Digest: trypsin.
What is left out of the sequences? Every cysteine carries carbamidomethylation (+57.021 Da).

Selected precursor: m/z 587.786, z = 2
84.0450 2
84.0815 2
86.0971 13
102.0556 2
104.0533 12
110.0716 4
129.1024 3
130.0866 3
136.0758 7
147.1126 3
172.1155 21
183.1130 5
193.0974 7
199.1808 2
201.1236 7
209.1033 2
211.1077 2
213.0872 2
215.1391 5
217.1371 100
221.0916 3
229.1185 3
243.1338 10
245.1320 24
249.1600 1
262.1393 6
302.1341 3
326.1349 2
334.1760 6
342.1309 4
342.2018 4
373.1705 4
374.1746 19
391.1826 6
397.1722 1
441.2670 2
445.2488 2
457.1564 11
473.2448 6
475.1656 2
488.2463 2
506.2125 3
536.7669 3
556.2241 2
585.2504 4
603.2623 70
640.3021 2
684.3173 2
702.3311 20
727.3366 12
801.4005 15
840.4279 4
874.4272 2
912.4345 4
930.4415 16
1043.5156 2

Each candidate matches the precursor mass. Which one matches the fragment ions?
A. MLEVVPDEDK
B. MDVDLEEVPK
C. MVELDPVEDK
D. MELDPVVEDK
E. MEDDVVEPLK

Candidate A: MLEVVPDEDK. Looking at matched b and y ions, we get 12 for A, 2 for B, 6 for C, 6 for D and 2 for E.

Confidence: 99%
Fragment matches:
m/z 147.1126: y1
m/z 262.1393: y2
m/z 391.1826: y3
m/z 506.2125: y4
m/z 603.2623: y5
m/z 302.1341: y5^2
m/z 702.3311: y6
m/z 801.4005: y7
m/z 930.4415: y8
m/z 245.1320: b2
m/z 374.1746: b3
m/z 473.2448: b4
m/z 129.1024: y1-H2O
m/z 130.0866: y1-NH3
m/z 373.1705: y3-H2O
m/z 585.2504: y5-H2O
m/z 684.3173: y6-H2O
m/z 912.4345: y8-H2O
m/z 217.1371: a2
m/z 445.2488: a4
m/z 201.1236: internal-EV-CO
m/z 211.1077: internal-EV-H2O
m/z 213.0872: internal-PD
m/z 215.1391: internal-LE-CO
m/z 229.1185: internal-EV
m/z 243.1338: internal-LE
m/z 342.1309: internal-PDE
m/z 342.2018: internal-LEV
m/z 457.1564: internal-PDED
m/z 84.0450: immonium E-H2O
m/z 84.0815: immonium K-NH3
m/z 86.0971: immonium L/I
m/z 102.0556: immonium E
m/z 104.0533: immonium M